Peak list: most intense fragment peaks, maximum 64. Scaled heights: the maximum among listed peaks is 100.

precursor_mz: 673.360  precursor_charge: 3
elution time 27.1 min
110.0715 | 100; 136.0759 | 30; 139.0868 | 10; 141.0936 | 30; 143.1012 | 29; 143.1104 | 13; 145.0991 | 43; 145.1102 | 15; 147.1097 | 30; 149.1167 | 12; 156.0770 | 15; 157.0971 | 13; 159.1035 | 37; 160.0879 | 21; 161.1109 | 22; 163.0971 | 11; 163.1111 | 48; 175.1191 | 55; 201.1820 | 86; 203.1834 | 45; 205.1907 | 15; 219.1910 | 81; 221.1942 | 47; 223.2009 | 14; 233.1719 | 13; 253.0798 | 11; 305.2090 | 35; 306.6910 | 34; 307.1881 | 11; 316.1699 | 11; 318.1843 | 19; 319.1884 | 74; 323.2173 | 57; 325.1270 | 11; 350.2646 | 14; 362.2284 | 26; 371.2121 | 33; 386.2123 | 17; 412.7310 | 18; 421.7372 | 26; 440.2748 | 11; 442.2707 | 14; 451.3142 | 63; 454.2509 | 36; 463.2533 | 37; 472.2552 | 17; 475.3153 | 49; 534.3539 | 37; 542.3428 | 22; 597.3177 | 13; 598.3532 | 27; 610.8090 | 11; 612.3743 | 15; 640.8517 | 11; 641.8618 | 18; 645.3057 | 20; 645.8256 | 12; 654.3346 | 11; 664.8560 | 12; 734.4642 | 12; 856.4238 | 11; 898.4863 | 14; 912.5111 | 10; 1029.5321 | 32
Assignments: [(451.3142, "y1 +K(itraq8)"), (598.3532, "y2 +M(ox)"), (912.5111, "y5 +NSI"), (362.2284, "b1 +(itraq8)-G"), (475.3153, "b2 +I"), (612.3743, "b3 +H"), (306.6910, "b3++"), (371.2121, "b4++ +E"), (421.7372, "b5++ +T"), (472.2552, "b6++ +T"), (610.8090, "b8++ +YN"), (654.3346, "b9++ +S"), (534.3539, "y2-CH4SO"), (734.4642, "y4-CH4SO"), (412.7310, "b5-H2O++"), (463.2533, "b6-H2O++"), (645.8256, "b9-NH3++"), (110.0715, "immonium H"), (136.0759, "immonium Y"), (305.2090, "whole tag")]
Best candidate: (itraq8)-GIHETTYNSIM(ox)K(itraq8)
Probability correct: 99%
Other candidates: none
Modified residues: an iTRAQ 8-plex tag on the N-terminus, oxidation on M11 and an iTRAQ 8-plex tag on K12 | Elemental formula: C74[13C]14H144N22[15N]2O27S | Bonds covered: 11 of 11 | Neutral mass: 2017.058 Da | Termini: one end was not made by the enzyme

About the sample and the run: Sampled organism(s): Penaeus vannamei. Sample details: material: hepatopancreas; treatment: white spot syndrome virus infection; time: 12 h post infection. Enzymatic digestion was performed using trypsin. The mass spectrometer was Q Exactive HF.